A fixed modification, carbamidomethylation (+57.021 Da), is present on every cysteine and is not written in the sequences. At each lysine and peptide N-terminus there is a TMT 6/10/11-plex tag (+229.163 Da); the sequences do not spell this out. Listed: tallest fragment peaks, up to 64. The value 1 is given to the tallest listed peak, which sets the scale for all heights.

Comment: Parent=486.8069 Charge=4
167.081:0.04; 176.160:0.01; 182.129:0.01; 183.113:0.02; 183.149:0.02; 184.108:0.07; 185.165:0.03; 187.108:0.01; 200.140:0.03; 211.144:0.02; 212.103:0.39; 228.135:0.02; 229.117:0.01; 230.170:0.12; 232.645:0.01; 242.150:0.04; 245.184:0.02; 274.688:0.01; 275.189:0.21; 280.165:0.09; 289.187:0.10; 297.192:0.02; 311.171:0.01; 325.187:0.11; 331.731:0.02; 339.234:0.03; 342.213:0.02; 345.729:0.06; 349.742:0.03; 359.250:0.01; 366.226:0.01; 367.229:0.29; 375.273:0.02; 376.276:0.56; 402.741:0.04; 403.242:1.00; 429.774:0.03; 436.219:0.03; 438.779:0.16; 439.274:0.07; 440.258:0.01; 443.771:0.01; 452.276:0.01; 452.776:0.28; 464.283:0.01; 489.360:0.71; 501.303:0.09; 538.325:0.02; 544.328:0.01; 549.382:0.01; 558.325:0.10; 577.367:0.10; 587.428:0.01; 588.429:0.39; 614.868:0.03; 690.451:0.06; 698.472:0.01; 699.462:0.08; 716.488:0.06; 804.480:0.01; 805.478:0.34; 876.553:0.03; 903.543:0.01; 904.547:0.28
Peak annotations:
mz,ion
183.149,internal PL-CO
184.108,internal PN-CO
200.140,internal NL-CO
211.144,internal PL
212.103,internal PN
228.135,internal NL
229.117,internal ID
230.170,tag ion
232.645,b2^2+
242.150,internal LQ
245.184,y2^2+
289.187,b3^2+
311.171,internal VPN
325.187,internal PNL
339.234,a1
345.729,b4^2+
359.250,y1-NH3
367.229,b1
376.276,y1
403.242,b5^2+
443.771,b6-H2O^2+
452.776,b6^2+
464.283,b2
489.360,y2
501.303,b7^2+
538.325,internal PLIDV
558.325,b8^2+
577.367,b3
588.429,y3
614.868,b9^2+
690.451,b4
698.472,y4-H2O
699.462,y4-NH3
716.488,y4
805.478,b5
876.553,a6
904.547,b6
Best match: HPLIDVPNLQVIK
Conf.: very high
Not ruled out: none close
Modifications: only the fixed ones
Molecular formula: C85[13C]8H156N20[15N]2O22
Error: +0.6 ppm
Intensity explained: 85%
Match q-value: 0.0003

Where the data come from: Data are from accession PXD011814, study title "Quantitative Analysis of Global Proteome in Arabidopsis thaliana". Organism: Arabidopsis thaliana. Sample details: material: seedling. Proteins were cut into peptides with trypsin. Recorded with HCD fragmentation (instrument: Q Exactive).